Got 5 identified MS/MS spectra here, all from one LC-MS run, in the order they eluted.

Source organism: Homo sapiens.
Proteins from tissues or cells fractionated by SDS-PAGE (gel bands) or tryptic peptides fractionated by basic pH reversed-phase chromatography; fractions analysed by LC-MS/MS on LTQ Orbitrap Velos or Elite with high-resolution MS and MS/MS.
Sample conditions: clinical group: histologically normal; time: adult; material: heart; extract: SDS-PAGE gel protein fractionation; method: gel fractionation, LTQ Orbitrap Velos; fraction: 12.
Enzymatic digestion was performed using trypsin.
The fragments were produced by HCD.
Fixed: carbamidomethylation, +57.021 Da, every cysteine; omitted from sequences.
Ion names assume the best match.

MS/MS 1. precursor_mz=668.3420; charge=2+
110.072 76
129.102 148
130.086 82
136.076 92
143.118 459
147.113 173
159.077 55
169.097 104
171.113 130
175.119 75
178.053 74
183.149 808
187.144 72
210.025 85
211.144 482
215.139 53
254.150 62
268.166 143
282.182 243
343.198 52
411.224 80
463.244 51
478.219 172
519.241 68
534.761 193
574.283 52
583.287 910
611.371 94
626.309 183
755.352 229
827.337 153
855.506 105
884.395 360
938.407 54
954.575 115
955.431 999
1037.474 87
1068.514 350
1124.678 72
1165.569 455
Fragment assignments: 955.431 (y7) | 583.287 (y9++) | 183.149 (int PL-CO) | 211.144 (int PL) | 143.118 (a2) | 1165.569 (y9) | 884.395 (y6) | 1068.514 (y8) | 282.182 (int PLA) | 755.352 (y5) | 534.761 (y8++) | 626.309 (y4) | 147.113 (y1) | 478.219 (y7++) | 129.102 (y1-H2O) | 268.166 (b3) | 171.113 (b2) | 136.076 (Y immonium) | 130.086 (y1-NH3) | 411.224 (int PLAE) | 938.407 (y7-NH3) | 574.283 (y9-H2O++) | 463.244 (y3)
Candidate: AVPLAEEYCRK
Conf.: 0.99
Alternatives: none close
Molecular formula: C58H94N16O18S | Organism: Homo sapiens | Stretches of unproven order: A1-V2, C9-R10

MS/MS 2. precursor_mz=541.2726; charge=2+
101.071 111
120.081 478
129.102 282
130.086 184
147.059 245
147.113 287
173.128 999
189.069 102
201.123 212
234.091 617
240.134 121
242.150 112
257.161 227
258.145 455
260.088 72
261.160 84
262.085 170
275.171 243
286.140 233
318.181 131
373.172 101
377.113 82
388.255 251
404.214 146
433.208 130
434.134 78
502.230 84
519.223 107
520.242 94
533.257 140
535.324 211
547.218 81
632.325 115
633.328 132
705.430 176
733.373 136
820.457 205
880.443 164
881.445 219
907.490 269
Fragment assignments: 234.091 (a2) | 120.081 (F immonium) | 258.145 (y2-NH3) | 147.113 (y1) | 129.102 (y1-H2O) | 907.490 (y8) | 388.255 (y3) | 147.059 (a1) | 275.171 (y2) | 286.140 (int DGL) | 257.161 (y2-H2O) | 535.324 (y4) | 820.457 (y7) | 130.086 (y1-NH3) | 705.430 (y6) | 262.085 (b2) | 318.181 (int GLF) | 433.208 (int DGLF) | 242.150 (int LQ) | 101.071 (Q immonium) | 519.223 (a5) | 373.172 (int SDGL) | 261.160 (int LF) | 377.113 (b3) | 547.218 (b5) | 434.134 (b4) | 260.088 (int SDG)
Candidate: [+43.0058]-MSDGLFLQK
Conf.: 0.99
Alternatives: none close
Molecular formula: C47H76N12O15S | Organism: Homo sapiens | Stretches of unproven order: none

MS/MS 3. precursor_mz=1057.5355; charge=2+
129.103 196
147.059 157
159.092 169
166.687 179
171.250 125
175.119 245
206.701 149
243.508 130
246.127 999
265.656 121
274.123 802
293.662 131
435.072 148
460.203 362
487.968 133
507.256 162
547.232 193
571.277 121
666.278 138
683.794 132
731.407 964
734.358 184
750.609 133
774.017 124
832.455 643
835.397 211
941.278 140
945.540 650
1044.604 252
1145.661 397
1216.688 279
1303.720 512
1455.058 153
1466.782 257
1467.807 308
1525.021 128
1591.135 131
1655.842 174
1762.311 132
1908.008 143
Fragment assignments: 246.127 (a2) | 731.407 (y7) | 274.123 (b2) | 945.540 (y9) | 832.455 (y8) | 1303.720 (y13) | 1145.661 (y11) | 460.203 (b3) | 1216.688 (y12) | 1466.782 (y14) | 1044.604 (y10) | 175.119 (y1) | 547.232 (b4) | 159.092 (W immonium) | 147.059 (a1)
Candidate: [+43.0058]-MVWSTYSATVLTPGTTVTR
Conf.: 0.99
Alternatives: none close
Molecular formula: C93H148N24O30S | Organism: Homo sapiens | Stretches of unproven order: M1-V2, P13-T18

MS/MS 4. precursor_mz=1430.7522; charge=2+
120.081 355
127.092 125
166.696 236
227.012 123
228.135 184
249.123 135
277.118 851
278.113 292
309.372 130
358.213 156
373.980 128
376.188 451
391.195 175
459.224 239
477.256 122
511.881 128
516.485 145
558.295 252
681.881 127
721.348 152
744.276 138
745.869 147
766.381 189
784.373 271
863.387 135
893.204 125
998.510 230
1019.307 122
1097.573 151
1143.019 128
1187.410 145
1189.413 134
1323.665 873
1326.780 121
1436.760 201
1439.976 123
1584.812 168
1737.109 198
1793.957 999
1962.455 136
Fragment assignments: 1793.957 (y16) | 1323.665 (y12) | 277.118 (b2) | 376.188 (b3) | 120.081 (F immonium) | 278.113 (int NY) | 784.373 (y7) | 998.510 (y9) | 1436.760 (y13) | 766.381 (b6) | 228.135 (int LN) | 391.195 (y3) | 358.213 (int PIF) | 1097.573 (y10) | 249.123 (a2)
Candidate: FEVLNYTSIPIFLPEVTIGAHQTDR
Conf.: 0.90
Alternatives: none close
Molecular formula: C132H202N32O39 | Organism: Homo sapiens | Stretches of unproven order: F1-E2, L4-Y6, T7-I9, P10-F12, P14-E15, T17-I18, G19-Q22, T23-R25

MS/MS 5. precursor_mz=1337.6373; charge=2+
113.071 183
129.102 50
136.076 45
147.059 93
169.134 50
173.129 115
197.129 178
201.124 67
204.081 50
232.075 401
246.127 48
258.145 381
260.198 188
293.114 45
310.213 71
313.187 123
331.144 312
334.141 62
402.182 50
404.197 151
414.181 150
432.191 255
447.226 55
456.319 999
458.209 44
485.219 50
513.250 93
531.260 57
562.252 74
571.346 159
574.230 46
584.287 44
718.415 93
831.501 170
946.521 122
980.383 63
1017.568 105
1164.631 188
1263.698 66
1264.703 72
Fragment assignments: 456.319 (y4) | 432.191 (b4) | 1164.631 (y10) | 260.198 (y2) | 197.129 (int PV) | 831.501 (y7) | 571.346 (y5) | 404.197 (a4) | 414.181 (b4-H2O) | 946.521 (y8) | 1017.568 (y9) | 718.415 (y6) | 513.250 (b5-H2O) | 1264.703 (y11 iso1) | 310.213 (int PVI) | 1263.698 (y11) | 334.141 (int FAD) | 531.260 (b5) | 447.226 (int EVFA) | 169.134 (int PV-CO) | 129.102 (y1-H2O) | 293.114 (int YE) | 136.076 (Y immonium) | 584.287 (b6-H2O)
Candidate: [+43.0058]-TVGMVAGDEESYEVFADLFDPVIK
Conf.: 0.90
Alternatives: none close
Molecular formula: C120H180N26O41S | Organism: Homo sapiens | Stretches of unproven order: T1-M4, A6-E13, P21-V22, I23-K24